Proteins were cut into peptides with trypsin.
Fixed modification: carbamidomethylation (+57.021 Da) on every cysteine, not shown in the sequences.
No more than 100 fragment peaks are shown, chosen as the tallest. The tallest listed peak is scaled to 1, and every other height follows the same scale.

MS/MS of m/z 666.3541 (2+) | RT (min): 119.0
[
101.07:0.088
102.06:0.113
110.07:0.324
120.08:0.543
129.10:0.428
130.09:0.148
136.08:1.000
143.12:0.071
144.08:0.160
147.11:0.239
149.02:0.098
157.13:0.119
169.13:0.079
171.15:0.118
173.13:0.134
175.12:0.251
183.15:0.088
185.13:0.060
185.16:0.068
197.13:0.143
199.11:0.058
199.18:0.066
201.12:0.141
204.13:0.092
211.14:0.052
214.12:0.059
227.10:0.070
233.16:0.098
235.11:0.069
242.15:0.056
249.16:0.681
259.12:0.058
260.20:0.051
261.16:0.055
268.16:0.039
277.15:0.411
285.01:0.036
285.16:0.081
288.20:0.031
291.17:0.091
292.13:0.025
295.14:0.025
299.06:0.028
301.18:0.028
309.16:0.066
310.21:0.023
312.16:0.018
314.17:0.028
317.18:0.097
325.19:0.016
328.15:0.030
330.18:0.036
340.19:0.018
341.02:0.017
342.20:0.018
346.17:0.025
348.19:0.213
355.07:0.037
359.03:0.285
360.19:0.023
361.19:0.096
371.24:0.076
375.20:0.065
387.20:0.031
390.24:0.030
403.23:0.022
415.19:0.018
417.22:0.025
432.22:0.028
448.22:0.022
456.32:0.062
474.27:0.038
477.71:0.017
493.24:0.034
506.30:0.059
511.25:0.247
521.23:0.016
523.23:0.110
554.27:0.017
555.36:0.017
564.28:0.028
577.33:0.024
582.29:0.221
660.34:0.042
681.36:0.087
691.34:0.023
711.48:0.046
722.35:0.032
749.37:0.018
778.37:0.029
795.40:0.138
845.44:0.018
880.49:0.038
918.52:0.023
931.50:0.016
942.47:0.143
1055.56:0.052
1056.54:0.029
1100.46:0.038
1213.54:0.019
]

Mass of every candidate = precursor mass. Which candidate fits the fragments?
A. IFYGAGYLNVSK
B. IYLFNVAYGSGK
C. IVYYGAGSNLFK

B; IYLFNVAYGSGK. Matched b and y ions per candidate: 2 for A, 12 for B and 1 for C.

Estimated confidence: 0.99
Peak annotations: 147.11 is y1 | 204.13 is y2 | 291.17 is y3 | 348.19 is y4 | 511.25 is y5 | 582.29 is y6 | 681.36 is y7 | 795.40 is y8 | 942.47 is y9 | 1055.56 is y10 | 277.15 is b2 | 390.24 is b3 | 129.10 is y1-H2O | 130.09 is y1-NH3 | 330.18 is y4-H2O | 493.24 is y5-H2O | 564.28 is y6-H2O | 778.37 is y8-NH3 | 249.16 is a2 | 214.12 is NV internal | 233.16 is LF-CO internal | 235.11 is AY internal | 261.16 is LF internal | 285.16 is NVA internal | 292.13 is AYG internal | 361.19 is FNV internal | 375.20 is LFN internal | 432.22 is FNVA internal | 448.22 is NVAY internal | 474.27 is LFNV internal | 120.08 is immonium F | 136.08 is immonium Y